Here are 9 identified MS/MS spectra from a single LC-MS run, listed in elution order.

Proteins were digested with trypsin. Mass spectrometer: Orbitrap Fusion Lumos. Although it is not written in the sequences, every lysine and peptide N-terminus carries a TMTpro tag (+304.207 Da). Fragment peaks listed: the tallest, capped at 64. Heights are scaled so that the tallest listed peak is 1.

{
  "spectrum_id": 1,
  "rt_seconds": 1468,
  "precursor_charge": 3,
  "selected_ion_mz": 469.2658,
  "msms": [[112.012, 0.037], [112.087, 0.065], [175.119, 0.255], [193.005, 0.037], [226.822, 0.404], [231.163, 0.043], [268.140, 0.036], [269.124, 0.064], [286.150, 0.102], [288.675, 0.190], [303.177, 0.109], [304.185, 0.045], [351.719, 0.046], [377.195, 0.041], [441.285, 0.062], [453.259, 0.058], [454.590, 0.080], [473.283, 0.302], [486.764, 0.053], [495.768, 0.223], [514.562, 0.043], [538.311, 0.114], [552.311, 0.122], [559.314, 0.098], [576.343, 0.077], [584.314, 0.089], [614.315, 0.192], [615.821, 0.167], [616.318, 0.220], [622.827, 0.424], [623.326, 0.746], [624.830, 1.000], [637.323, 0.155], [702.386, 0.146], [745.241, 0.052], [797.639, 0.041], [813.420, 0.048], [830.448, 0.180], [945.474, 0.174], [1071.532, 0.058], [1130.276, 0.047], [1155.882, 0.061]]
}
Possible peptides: {"RDQTQGLQR": "high"}
Elemental formula: C51[13C]7H101N19[15N]2O19
Intensity explained: 35%
Cleavages seen: 7 of 8
Assignments:
imm. R-NH3 112.087
y1 175.119
b1++ 231.163
y2-NH3 286.150
b2++ 288.675
y2 303.177
y4 473.283
b6-H2O++ 486.764
b6++ 495.768
b7++ 552.311
b2-NH3 559.314
b2 576.343
y5-NH3 584.314
y6 702.386
y7-NH3 813.420
y7 830.448
y8 945.474

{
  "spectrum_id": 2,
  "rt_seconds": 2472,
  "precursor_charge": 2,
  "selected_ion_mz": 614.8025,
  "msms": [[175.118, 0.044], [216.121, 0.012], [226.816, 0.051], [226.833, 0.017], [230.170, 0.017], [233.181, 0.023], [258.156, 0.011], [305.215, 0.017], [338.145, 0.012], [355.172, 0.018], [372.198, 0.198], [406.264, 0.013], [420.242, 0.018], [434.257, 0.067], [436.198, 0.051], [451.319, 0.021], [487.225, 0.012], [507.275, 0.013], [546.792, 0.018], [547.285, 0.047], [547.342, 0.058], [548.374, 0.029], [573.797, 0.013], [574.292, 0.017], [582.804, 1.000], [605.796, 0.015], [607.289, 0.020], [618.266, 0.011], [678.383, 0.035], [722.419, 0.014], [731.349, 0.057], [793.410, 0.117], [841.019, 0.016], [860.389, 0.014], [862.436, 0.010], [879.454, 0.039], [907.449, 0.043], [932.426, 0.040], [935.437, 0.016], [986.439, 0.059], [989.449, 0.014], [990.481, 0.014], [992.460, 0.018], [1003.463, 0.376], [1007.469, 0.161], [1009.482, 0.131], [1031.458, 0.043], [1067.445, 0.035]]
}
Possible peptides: {"ELMDNM[+15.9949]R": "fairly high"}
Elemental formula: C43[13C]7H86N12[15N]2O17S2
Intensity explained: 58%
Cleavages seen: 6 of 6
Assignments:
y1 175.118
y2-CH4SO 258.156
intact tag 305.215
y3-CH4SO 372.198
a1 406.264
b1 434.257
y3 436.198
y4-CH4SO 487.225
b2 547.342
p-CH4SO++ 582.804
p-H2O++ 605.796
y5-CH4SO 618.266
b3 678.383
y6-CH4SO 731.349
b4 793.410
a5 879.454
b5 907.449

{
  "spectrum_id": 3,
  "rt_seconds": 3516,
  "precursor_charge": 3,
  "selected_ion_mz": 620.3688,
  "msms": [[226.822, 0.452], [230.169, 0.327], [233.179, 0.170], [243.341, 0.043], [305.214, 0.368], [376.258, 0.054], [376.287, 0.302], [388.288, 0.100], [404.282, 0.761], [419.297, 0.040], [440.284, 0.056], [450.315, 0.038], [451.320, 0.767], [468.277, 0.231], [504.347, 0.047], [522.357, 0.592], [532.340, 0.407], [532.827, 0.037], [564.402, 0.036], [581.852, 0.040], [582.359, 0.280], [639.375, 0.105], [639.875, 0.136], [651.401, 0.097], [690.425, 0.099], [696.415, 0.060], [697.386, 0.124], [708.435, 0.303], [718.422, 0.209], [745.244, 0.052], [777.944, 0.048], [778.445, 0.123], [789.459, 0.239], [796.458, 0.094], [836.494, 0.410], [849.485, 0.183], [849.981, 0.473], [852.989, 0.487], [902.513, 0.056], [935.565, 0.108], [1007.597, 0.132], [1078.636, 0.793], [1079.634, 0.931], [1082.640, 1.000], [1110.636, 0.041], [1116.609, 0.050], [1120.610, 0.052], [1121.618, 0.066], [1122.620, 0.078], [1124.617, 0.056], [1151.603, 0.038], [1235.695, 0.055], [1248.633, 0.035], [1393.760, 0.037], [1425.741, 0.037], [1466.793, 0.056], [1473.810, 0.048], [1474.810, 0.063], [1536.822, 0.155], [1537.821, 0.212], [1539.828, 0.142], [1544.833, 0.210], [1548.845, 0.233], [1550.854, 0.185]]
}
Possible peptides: {"YYKVDMK": "fairly high"}
Elemental formula: C68[13C]21H142N12[15N]6O21S
Intensity explained: 18%
Cleavages seen: 5 of 6
Assignments:
intact tag 305.214
a1 440.284
y1 451.320
b1 468.277
b4++ 581.852
y2 582.359
b5++ 639.375
b5++ 13C 639.875
y6++ 696.415
y3 697.386
y4-H2O 778.445
y4 796.458

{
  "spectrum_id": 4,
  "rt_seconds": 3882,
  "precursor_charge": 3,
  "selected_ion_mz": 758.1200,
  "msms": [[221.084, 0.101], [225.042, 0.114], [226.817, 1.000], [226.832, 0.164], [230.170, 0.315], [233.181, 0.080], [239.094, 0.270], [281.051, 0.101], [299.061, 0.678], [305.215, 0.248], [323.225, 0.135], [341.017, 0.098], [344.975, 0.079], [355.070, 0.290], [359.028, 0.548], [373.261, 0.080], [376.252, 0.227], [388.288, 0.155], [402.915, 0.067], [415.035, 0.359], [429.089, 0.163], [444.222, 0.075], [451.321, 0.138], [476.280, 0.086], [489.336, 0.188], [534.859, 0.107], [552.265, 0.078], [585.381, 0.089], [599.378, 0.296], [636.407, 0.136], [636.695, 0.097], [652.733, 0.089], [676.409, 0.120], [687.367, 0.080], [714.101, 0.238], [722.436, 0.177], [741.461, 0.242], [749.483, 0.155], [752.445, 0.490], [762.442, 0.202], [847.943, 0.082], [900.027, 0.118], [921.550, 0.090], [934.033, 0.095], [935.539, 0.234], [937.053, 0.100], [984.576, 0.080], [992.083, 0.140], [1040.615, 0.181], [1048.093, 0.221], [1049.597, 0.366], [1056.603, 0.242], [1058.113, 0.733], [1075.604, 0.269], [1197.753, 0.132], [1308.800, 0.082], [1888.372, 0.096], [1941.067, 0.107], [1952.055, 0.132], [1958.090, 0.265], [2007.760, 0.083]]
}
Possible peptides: {"ALFKEPNDKALN": "high"}
Elemental formula: C85[13C]21H173N19[15N]6O28
Intensity explained: 20%
Cleavages seen: 6 of 11
Assignments:
intact tag 305.215
b1 376.252
b2 489.336
b4++ 534.859
b5++ 599.378
b3 636.407
y4 749.483
p-NH3+++ 752.445
b8++ 762.442
y7 1075.604
b5 1197.753

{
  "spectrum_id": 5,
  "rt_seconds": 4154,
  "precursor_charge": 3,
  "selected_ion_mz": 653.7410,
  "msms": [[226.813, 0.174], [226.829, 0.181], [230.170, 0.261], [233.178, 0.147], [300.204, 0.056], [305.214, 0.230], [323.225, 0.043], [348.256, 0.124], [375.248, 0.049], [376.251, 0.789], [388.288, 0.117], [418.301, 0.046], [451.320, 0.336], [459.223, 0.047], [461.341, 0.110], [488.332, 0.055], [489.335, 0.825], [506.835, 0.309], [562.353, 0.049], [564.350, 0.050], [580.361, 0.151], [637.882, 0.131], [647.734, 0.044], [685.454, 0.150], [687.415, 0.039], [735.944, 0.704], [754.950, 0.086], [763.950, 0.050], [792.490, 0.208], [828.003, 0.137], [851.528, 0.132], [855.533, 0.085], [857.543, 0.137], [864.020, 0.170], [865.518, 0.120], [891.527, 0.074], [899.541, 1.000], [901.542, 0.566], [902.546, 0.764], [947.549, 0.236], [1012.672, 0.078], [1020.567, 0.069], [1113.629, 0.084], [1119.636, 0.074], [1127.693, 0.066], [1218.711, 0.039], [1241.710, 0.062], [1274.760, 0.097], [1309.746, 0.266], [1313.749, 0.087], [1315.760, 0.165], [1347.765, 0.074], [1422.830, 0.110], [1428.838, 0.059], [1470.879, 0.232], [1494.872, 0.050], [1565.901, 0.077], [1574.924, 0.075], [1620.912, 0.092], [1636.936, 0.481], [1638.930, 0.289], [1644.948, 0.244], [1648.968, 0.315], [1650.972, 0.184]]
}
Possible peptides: {"ALPVFDKEK": "high"}
Elemental formula: C73[13C]21H154N14[15N]6O23
Intensity explained: 42%
Cleavages seen: 8 of 8
Assignments:
intact tag 305.214
a1 348.256
b1 376.251
y1 451.320
internal PVFD 459.223
a2 461.341
b2 489.335
y3++ 506.835
y2-H2O 562.353
y4++ 564.350
y2 580.361
y5++ 637.882
p-H2O+++ 647.734
b4 685.454
y6++ 687.415
y7++ 735.944
b8++ 754.950
y8++ 792.490
internal PVFDK 891.527
b6 947.549
y3 1012.672
internal PVFDKE 1020.567
y4 1127.693
y5 1274.760
y7 1470.879

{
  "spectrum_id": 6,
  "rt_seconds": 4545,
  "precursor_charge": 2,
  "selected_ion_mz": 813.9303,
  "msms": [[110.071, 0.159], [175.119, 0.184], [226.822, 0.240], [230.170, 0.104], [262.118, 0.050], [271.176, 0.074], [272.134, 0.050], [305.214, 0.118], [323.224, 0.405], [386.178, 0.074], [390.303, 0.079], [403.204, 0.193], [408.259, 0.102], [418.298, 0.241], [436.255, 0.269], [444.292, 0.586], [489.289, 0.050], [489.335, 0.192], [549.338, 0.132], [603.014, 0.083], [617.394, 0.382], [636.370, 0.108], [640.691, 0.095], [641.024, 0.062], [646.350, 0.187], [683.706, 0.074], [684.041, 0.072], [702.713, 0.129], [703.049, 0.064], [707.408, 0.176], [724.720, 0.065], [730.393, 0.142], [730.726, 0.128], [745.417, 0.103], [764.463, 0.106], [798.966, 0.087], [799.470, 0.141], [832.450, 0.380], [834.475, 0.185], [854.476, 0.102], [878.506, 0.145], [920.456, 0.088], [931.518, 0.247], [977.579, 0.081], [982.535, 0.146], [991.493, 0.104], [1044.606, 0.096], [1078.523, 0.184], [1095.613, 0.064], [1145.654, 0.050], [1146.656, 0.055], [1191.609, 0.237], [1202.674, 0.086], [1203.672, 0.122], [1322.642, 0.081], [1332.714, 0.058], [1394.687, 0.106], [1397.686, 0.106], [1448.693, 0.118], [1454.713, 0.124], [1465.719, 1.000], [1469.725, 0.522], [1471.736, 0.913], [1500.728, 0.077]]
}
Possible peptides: {"MLSAFQLENNR": "high"}
Elemental formula: C64[13C]7H116N18[15N]2O21S
Intensity explained: 21%
Cleavages seen: 9 of 10
Assignments:
y1 175.119
y2-NH3 272.134
intact tag 305.214
y3-NH3 386.178
y3 403.204
a1 408.259
b1 436.255
b2 549.338
b3 636.370
b4 707.408
b5 854.476
y7 920.456
b6 982.535
y8 991.493
y9 1078.523
b7 1095.613
y10 1191.609

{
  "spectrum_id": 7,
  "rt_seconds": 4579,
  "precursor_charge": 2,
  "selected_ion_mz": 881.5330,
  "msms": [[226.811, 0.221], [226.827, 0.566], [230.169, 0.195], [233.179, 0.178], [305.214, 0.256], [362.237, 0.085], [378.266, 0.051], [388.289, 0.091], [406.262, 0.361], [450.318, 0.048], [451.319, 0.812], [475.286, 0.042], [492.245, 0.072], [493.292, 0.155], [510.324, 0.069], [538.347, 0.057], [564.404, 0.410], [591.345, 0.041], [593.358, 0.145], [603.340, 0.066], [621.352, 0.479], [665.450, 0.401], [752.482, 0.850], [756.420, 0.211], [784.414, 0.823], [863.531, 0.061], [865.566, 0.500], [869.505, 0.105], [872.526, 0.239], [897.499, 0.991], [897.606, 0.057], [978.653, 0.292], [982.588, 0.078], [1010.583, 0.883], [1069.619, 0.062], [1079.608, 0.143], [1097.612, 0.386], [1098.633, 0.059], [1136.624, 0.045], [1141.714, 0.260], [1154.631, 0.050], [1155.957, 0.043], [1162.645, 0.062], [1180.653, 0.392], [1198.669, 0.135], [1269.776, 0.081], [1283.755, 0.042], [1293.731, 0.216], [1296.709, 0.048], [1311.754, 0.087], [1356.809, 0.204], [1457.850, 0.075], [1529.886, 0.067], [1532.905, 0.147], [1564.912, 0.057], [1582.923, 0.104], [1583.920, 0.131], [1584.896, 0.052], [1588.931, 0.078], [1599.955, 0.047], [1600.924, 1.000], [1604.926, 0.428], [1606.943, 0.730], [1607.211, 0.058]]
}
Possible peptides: {"TSQYLLSTLK": "high"}
Elemental formula: C68[13C]14H138N14[15N]4O23
Intensity explained: 67%
Cleavages seen: 9 of 9
Assignments:
intact tag 305.214
a1 378.266
b1 406.262
y1 451.319
b2-H2O 475.286
internal SQYL 492.245
b2 493.292
y2 564.404
a3 593.358
b3-H2O 603.340
b3 621.352
y3 665.450
y4 752.482
a4 756.420
b4 784.414
y5 865.566
a5 869.505
p-H2O++ 872.526
b5 897.499
y6 978.653
a6 982.588
b6 1010.583
a7 1069.619
b7-H2O 1079.608
b7 1097.612
y7 1141.714
b8-H2O 1180.653
b8 1198.669
y8 1269.776
a9 1283.755
b9-H2O 1293.731
b9 1311.754
y9 1356.809

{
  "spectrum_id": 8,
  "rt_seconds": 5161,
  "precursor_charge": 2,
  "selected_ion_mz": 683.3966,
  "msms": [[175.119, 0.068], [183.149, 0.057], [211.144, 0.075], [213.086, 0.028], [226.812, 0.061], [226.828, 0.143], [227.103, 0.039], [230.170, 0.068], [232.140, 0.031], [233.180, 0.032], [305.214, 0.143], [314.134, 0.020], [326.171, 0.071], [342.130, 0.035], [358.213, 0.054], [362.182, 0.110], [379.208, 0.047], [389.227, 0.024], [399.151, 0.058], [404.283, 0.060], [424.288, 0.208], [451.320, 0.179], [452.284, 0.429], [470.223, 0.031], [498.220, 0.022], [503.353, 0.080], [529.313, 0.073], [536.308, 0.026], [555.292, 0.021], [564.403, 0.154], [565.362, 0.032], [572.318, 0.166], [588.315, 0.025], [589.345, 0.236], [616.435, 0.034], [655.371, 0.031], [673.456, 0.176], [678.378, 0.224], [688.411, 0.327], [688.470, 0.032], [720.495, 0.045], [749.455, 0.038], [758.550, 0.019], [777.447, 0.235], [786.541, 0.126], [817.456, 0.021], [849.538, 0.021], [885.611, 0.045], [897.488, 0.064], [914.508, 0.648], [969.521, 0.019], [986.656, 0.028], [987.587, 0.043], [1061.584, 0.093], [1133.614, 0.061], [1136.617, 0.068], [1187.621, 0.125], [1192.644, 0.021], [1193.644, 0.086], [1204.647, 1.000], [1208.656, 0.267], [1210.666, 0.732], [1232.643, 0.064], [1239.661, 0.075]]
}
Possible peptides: {"FPEVPLFGR": "high"}
Elemental formula: C60[13C]7H101N13[15N]2O15
Intensity explained: 42%
Cleavages seen: 7 of 8
Assignments:
y1 175.119
y2 232.140
intact tag 305.214
internal PEV 326.171
internal PLF 358.213
y3-NH3 362.182
y3 379.208
a1 424.288
b1 452.284
internal PEVPL 536.308
y5-NH3 572.318
y5 589.345
b3 678.378
y6 688.411
a4 749.455
b4 777.447
y7 817.456
y8-NH3 897.488
y8 914.508
b6 987.587

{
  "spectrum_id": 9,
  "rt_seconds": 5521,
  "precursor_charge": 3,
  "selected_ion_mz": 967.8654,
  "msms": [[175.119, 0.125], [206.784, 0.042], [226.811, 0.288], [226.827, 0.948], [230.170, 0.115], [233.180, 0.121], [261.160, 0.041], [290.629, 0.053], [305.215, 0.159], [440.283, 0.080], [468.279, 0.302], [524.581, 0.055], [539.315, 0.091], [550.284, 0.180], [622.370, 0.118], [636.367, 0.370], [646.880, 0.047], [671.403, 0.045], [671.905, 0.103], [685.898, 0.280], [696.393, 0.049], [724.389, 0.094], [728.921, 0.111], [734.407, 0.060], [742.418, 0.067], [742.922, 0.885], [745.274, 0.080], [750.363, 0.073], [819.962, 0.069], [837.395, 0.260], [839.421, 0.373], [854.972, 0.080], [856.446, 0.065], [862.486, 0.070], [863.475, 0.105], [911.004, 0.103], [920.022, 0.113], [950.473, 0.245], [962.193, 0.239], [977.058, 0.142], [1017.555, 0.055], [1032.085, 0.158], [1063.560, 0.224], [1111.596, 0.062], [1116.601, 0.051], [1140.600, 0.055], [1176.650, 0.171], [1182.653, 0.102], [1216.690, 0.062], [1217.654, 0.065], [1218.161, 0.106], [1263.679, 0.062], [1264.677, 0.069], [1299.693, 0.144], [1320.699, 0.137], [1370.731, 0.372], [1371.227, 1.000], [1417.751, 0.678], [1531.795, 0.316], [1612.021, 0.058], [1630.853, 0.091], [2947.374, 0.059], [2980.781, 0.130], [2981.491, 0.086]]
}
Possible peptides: {"YAGQDKVNPGSIILSAEMMLR": "high"}
Elemental formula: C115[13C]14H215N29[15N]4O37S2
Intensity explained: 57%
Cleavages seen: 16 of 20
Assignments:
y1 175.119
intact tag 305.215
a1 440.283
b1 468.279
b2 539.315
y4 550.284
b6++ 636.367
b7++ 685.898
b4 724.389
b8-NH3++ 734.407
b8++ 742.922
y6 750.363
b10++ 819.962
y7 837.395
b5 839.421
b11-NH3++ 854.972
b11++ 863.475
b12-H2O++ 911.004
b12++ 920.022
y8 950.473
p-NH3+++ 962.193
y16++ 1032.085
y9 1063.560
y10 1176.650
y20++ 1217.654
y20++ 13C 1218.161
y11 1263.679
y11 13C 1264.677
y12 1320.699
y13 1417.751
y14 1531.795
y15 1630.853